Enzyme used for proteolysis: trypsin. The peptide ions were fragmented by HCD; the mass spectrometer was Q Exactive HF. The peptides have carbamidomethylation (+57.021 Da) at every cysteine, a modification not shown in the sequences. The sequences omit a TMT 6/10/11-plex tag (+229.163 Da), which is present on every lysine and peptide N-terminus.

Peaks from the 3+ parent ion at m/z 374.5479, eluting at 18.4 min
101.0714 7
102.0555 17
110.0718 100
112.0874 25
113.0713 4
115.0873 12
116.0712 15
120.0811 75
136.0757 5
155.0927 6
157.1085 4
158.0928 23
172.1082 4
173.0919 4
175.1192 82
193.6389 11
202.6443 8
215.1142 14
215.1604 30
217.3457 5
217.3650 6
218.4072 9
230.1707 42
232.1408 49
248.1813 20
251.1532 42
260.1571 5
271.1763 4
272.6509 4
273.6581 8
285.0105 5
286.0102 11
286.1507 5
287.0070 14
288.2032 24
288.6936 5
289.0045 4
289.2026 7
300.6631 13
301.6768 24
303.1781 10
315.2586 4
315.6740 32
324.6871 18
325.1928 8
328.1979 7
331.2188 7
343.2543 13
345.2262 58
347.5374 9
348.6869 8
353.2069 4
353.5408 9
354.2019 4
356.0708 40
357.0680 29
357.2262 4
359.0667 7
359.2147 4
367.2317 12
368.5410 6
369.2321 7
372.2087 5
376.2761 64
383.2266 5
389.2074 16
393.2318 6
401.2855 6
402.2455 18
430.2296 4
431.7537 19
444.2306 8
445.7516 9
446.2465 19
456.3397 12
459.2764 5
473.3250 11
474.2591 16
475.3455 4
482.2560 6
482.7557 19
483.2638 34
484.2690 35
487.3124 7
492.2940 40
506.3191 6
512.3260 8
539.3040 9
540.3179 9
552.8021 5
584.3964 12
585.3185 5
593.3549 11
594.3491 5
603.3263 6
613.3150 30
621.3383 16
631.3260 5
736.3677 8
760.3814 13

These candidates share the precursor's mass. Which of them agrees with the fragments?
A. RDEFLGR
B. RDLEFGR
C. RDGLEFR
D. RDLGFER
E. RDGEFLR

RDEFLGR, labeled A.

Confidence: 99%
Ions assigned:
* 175.12 = y1
* 120.08 = immonium F
* 345.23 = y3
* 232.14 = y2
* 230.17 = intact tag
* 251.15 = b2++
* 492.29 = y4
* 484.27 = b2-NH3
* 315.67 = b3++
* 613.32 = b3-NH3
* 112.09 = immonium R-NH3
* 158.09 = y1-NH3
* 102.06 = immonium E
* 389.21 = b4++
* 474.26 = b6++
* 621.34 = y5
* 215.11 = y2-NH3
* 760.38 = b4-NH3
* 193.64 = b1++
* 445.75 = b5++
* 736.37 = y6
* 328.20 = y3-NH3
* 603.33 = y5-H2O
* 368.54 = precursor-H2O+++
* 157.11 = y1-H2O